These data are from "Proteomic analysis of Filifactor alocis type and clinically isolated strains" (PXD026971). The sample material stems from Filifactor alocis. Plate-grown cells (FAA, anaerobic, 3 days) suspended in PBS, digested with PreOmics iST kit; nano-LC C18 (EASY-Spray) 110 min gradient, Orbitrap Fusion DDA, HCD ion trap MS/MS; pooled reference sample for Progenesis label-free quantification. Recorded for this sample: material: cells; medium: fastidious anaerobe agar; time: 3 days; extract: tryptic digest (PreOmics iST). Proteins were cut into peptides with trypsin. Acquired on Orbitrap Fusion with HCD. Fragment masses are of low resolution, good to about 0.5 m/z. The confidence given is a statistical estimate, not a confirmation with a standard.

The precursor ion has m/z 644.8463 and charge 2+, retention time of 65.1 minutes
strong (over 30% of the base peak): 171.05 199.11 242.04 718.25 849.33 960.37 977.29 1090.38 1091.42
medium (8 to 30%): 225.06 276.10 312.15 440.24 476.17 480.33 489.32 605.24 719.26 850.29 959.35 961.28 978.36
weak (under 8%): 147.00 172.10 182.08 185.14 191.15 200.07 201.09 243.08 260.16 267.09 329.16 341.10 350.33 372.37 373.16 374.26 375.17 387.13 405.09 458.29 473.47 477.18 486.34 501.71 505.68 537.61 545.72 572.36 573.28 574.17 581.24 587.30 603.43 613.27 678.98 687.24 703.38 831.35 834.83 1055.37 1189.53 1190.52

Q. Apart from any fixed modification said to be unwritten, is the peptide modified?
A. No, none.

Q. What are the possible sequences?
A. VVIQMLEAEEK
Probability: 0.99

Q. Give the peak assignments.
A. 147.00: y1, 276.10: y2, 405.09: y3, 476.17: y4, 605.24: y5, 718.25: y6, 849.33: y7, 977.29: y8, 489.32: y8++, 1090.38: y9, 545.72: y9++, 1189.53: y10, 199.11: b2, 312.15: b3, 440.24: b4, 387.13: y3-H2O, 831.35: y7-H2O, 959.35: y8-H2O, 960.37: y8-NH3, 480.33: y8-H2O++, 182.08: b2-NH3, 171.05: a2, 477.18: y4 isotope, 719.26: y6 isotope, 850.29: y7 isotope, 961.28: y8-NH3 isotope, 978.36: y8 isotope, 1091.42: y9 isotope, 1190.52: y10 isotope

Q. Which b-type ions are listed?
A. b2, b3 and b4.